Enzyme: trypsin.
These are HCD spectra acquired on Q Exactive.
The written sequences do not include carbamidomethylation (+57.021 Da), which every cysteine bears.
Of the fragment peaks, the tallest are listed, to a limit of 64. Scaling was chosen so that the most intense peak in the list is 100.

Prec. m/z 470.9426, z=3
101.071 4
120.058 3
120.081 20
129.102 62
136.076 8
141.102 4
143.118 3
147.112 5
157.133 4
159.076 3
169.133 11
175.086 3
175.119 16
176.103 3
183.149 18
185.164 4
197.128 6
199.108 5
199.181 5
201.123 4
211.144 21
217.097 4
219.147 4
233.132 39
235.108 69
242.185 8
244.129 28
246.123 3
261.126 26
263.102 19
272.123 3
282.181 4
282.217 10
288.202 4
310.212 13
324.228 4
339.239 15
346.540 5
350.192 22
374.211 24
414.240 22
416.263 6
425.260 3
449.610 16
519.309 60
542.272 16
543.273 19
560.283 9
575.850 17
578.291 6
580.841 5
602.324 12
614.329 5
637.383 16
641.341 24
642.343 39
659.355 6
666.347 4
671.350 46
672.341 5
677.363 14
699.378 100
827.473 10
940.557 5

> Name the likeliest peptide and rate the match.
- M(+15.99)LIPLKPGELQR | 98%

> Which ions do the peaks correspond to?
Q immonium 101.071
y1 175.119
b2-64 197.128
a2 233.132
b2 261.126
b3-64 310.212
LIP internal 324.228
PLK internal 339.239
y9^3+ 346.540
y6^2+ 350.192
b3 374.211
y7^2+ 414.240
y3 416.263
precursor-64^3+ 449.610
y9^2+ 519.309
y10^2+ 575.850
y5 602.324
y6 699.378
y7 827.473
y8 940.557